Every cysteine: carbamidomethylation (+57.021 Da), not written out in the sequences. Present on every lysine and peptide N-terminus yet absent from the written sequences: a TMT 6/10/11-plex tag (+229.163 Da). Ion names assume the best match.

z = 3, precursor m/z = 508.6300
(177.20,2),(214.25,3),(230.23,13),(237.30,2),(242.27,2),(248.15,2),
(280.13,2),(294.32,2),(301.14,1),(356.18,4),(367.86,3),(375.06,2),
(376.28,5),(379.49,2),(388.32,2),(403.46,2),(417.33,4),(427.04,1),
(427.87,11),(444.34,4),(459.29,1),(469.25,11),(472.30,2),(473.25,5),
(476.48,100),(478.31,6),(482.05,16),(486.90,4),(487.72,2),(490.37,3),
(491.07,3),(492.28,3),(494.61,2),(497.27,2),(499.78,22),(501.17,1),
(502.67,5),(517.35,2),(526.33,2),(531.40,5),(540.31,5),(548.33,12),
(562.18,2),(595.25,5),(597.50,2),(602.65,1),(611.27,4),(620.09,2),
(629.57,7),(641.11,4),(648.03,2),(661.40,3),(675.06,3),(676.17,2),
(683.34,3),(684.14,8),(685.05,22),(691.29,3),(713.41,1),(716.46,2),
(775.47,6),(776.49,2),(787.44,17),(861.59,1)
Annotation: y4 562.18; y5 691.29; y7 2+ 469.25; b3 2+ 417.33; b4 2+ 482.05; b5 2+ 531.40
Peptide candidates: {"KFVEVCQR": "90%"}
PTMs: only the fixed ones | Calculated monoisotopic mass: 1522.8696 Da | Intensity explained: 11% | Backbone bonds with an ion: 4 of 7 | Taxon: Paratrimastix pyriformis

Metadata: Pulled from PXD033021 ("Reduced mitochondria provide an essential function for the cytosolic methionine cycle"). The specimen is from Paratrimastix pyriformis. Sample conditions: material: cells; tmt channels: differential centrifugation subcellular fractions (LOPIT). The peptides come from proteins digested with trypsin. MS2 spectra: CID, acquired on Orbitrap Fusion. The fragment scans are low resolution (about ±0.5 m/z).